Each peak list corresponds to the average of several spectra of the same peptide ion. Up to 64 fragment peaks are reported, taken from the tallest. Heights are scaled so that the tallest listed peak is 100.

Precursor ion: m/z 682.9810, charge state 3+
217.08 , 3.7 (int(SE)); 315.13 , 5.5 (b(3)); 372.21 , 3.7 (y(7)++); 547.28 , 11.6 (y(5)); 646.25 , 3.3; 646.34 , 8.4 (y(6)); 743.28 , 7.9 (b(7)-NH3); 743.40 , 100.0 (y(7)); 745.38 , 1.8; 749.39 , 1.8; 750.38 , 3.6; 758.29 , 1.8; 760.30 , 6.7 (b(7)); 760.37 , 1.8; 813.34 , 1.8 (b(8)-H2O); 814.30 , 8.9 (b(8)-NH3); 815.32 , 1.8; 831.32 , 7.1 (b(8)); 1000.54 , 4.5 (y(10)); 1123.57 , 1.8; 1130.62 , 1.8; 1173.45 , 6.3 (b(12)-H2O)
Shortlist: {"ANEMQDAASEGSLPVAAEEK": "probable, 90%"}
Modified residues: none
Monoisotopic mass: 2045.9212 Da
Intensity explained: 90%
Bond coverage: 7 of 19

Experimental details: organism=Zea mays. Fragmented using CID.